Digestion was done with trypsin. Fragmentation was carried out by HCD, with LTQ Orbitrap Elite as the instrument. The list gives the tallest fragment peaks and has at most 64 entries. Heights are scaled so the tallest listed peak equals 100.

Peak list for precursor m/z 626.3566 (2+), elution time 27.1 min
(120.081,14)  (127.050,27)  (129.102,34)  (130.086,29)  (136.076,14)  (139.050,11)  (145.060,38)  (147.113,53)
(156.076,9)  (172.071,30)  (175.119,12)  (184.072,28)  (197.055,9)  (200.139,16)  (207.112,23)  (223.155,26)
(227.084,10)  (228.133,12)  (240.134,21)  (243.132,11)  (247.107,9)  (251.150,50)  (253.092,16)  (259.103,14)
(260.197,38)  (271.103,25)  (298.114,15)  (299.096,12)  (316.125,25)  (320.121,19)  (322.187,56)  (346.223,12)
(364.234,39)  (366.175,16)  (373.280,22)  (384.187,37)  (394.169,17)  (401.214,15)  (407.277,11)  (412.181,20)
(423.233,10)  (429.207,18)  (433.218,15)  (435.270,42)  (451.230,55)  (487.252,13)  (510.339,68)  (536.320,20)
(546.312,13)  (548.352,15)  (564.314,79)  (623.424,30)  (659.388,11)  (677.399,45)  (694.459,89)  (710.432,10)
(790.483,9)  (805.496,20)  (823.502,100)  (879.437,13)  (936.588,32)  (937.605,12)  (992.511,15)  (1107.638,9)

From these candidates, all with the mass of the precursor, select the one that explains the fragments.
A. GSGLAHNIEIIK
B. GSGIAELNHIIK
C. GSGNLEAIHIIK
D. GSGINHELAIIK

Option C: GSGNLEAIHIIK.

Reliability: 0.99
Identified fragments: b2-H2O at 127.050; y1-H2O at 129.102; y1-NH3 at 130.086; b2 at 145.060; y1 at 147.113; GN internal at 172.071; b3-H2O at 184.072; NL-CO internal at 200.139; IH-CO internal at 223.155; NL internal at 228.133; LE internal at 243.132; IH internal at 251.150; SGN internal at 259.103; y2 at 260.197; b4-H2O at 298.114; b4-NH3 at 299.096; b4 at 316.125; AIH internal at 322.187; IHI internal at 364.234; y3 at 373.280; a5 at 401.214; b5-NH3 at 412.181; b5 at 429.207; AIHI internal at 435.270; EAIH internal at 451.230; y4 at 510.339; y5 at 623.424; y6 at 694.459; y7-H2O at 805.496; y7 at 823.502; b9 at 879.437; y8 at 936.588; b10 at 992.511